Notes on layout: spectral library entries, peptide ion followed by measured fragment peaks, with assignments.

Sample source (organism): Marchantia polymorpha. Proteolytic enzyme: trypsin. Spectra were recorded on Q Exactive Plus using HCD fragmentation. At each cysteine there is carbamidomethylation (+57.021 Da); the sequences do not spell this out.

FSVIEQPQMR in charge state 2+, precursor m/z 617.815
101.0713 (21.7) imm. Q, 102.0554 (13.1) imm. E, 110.0714 (23.1), 120.0807 (66.5) imm. F, 127.0867 (17.1), 129.1022 (59.2), 130.0860 (8.1), 136.0759 (23.8), 140.0704 (10.5), 143.1181 (12.0),
147.1127 (22.6), 168.0656 (14.0), 171.1126 (11.4), 175.1186 (41.4) y1, 183.1118 (9.2), 183.1491 (20.8), 185.0918 (14.6), 185.1644 (25.6) int VI-CO, 186.1233 (12.3), 187.0869 (8.5),
187.1080 (11.7) int SV, 200.1394 (10.2), 203.1022 (62.8), 207.1123 (31.6) a2, 211.1434 (31.5), 213.1591 (14.4) int VI, 217.0974 (17.4) b2-H2O, 231.0967 (28.6), 235.1071 (36.9) b2, 244.1649 (32.2),
261.1547 (28.0), 299.1387 (9.9), 316.1655 (52.9) b3-H2O, 334.1743 (18.1) b3, 358.2124 (15.5), 391.2350 (12.5), 408.2239 (62.7), 419.2667 (8.4), 472.2547 (19.8), 490.2662 (12.0),
531.2704 (65.0) y4, 539.3329 (21.1), 572.3414 (9.0), 601.3332 (10.5), 603.3297 (31.2), 609.3237 (8.7), 642.3088 (8.3), 659.3296 (50.9) y5, 664.8716 (10.8), 715.3692 (11.1),
731.4189 (9.6), 746.4151 (8.4), 770.3701 (8.6), 778.4202 (22.9), 788.3691 (100.0) y6, 810.4158 (8.5), 810.9189 (10.3), 901.4540 (82.6) y7, 902.4370 (33.6), 925.5043 (8.5),
928.4677 (8.8), 1000.5253 (34.3) y8, 1001.5035 (12.7), 1087.5480 (15.5) y9
Probability: 99%

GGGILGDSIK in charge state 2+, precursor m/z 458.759
101.0709 (3.9), 115.0501 (10.8) b2, 127.0502 (4.4), 129.1021 (11.2) y1-H2O, 130.0861 (7.4) y1-NH3, 136.0753 (10.3), 143.1175 (44.7), 147.1124 (19.8) y1, 157.1332 (34.9), 167.0548 (4.3),
171.1122 (8.3), 172.0714 (12.3) b3, 175.1186 (5.6), 181.0606 (4.7), 183.1123 (3.9), 185.1279 (10.1), 199.0708 (3.4), 199.1791 (3.7), 201.1228 (32.7), 214.1549 (8.7),
217.0812 (14.7), 225.0423 (5.5), 228.1337 (3.7) int GGI, 229.1174 (13.3), 235.1440 (4.9), 239.0945 (6.7), 239.1498 (6.2), 240.1332 (4.1), 245.0759 (20.2), 257.1600 (60.0) a4,
260.0864 (5.6) int GDS, 260.1958 (7.3) y2, 276.1537 (4.3), 285.1551 (22.5) b4, 299.0601 (4.6), 325.2213 (3.4), 327.1644 (4.1), 347.2280 (15.7) y3, 353.2177 (5.4), 355.1600 (10.9),
358.1601 (8.1), 370.2439 (11.8), 373.1702 (9.3) int LGDS, 389.2501 (3.8), 416.2600 (4.9), 440.2498 (4.3), 462.2563 (4.7) y4, 468.2454 (4.8), 486.2523 (4.2), 487.2982 (10.7),
504.2655 (4.1), 505.2701 (4.9), 519.2758 (61.1) y5, 558.3354 (18.7), 574.2927 (22.0), 619.2937 (7.0), 632.3597 (100.0) y6, 671.4185 (6.1), 674.3721 (5.8), 687.3771 (11.3),
732.3751 (25.5), 745.4448 (4.2) y7, 746.3981 (4.1), 802.4666 (7.0) y8
Probability: 99%

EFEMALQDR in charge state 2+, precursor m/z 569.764
101.0716 (3.0) imm. Q, 102.0550 (37.5) a1, 104.0530 (13.3) imm. M, 120.0807 (28.0) imm. F, 136.0750 (3.5), 158.0926 (3.0) y1-NH3, 175.1182 (35.4) y1, 183.0760 (4.3), 183.1124 (6.6), 186.0907 (3.8),
200.1024 (6.6), 201.1222 (23.1), 203.0839 (4.4) int MA, 204.1004 (3.5), 211.1075 (3.6), 229.1178 (15.1), 231.1122 (60.7), 233.0918 (3.0), 242.1495 (4.2) int LQ, 249.1226 (74.8) a2,
259.1067 (39.4) b2-H2O, 261.0902 (6.4) int EM, 261.1209 (3.3), 266.6587 (2.8), 266.8577 (3.2), 277.1176 (20.0) b2, 282.1810 (4.5), 290.1438 (15.2) y2, 310.1740 (4.6), 314.1167 (3.4) int EMA-H2O,
332.1266 (4.2) int EMA, 360.1548 (6.8), 367.1902 (6.2), 383.1662 (2.8), 388.1489 (56.6) b3-H2O, 390.1638 (2.7), 401.1762 (6.1) y3-NH3, 406.1577 (11.2) b3, 418.2024 (43.2) y3, 418.2532 (3.6),
425.1797 (4.8), 443.1892 (6.9), 473.7939 (3.0), 514.2626 (4.2) y4-NH3, 519.1894 (16.5) b4-H2O, 531.2867 (80.5) y4, 536.2683 (18.9), 585.2997 (3.9) y5-NH3, 590.2298 (4.4) b5-H2O, 602.3237 (100.0) y5,
607.3087 (9.8), 716.3385 (3.8) y6-NH3, 733.2337 (5.3), 733.3637 (78.3) y6, 754.3657 (3.8), 811.3906 (18.5), 844.3979 (15.0) y7-H2O, 845.3890 (2.8), 862.4060 (68.2) y7, 910.4637 (10.6),
937.4723 (5.9), 938.4833 (13.8), 1005.3353 (3.3), 1067.1399 (3.0)
Probability: 99%

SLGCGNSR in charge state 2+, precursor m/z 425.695
101.0713 (12.6), 102.0552 (5.6), 110.0714 (4.6), 128.1068 (2.4), 129.0657 (2.6), 129.1022 (13.3), 130.0861 (8.1), 133.0426 (2.2) imm. C(cam), 141.1020 (4.5), 147.1126 (16.1),
169.0968 (6.5), 173.1282 (100.0) a2, 175.1187 (7.4) y1, 201.1231 (19.0) b2, 209.1280 (2.2), 218.0591 (3.5) int GC, 218.1493 (3.4), 226.0819 (2.1), 230.1492 (3.1) a3, 240.1335 (2.2) b3-H2O,
248.1599 (9.1), 252.1446 (15.6), 253.0928 (4.2), 256.1283 (4.1), 258.1443 (4.1) b3, 276.6068 (5.4), 290.1108 (2.0), 290.6030 (4.9), 297.1262 (3.8) y5 2+, 299.1167 (7.0),
303.1777 (2.9), 308.6073 (2.3), 317.1808 (2.0), 322.6027 (4.3), 331.1144 (5.7), 335.1917 (18.0), 336.1301 (4.1), 337.1121 (2.2), 339.1656 (4.0), 346.1188 (2.7),
354.6336 (2.1), 357.1763 (2.6), 371.6426 (2.1), 388.2193 (2.7), 392.5030 (2.5), 398.5063 (3.2), 399.1657 (3.8), 400.1274 (2.5), 406.2287 (13.8), 433.2141 (15.7) y4,
451.1564 (4.4), 485.2713 (3.2), 503.2816 (29.3), 515.1533 (6.1), 576.2852 (1.9), 580.2004 (3.7), 593.2448 (10.7) y5, 614.3164 (3.6), 616.2040 (3.0), 633.2382 (3.1) y6-NH3,
644.1983 (9.6), 650.2661 (86.6) y6, 661.2230 (7.4), 772.2529 (4.2)
Probability: 95%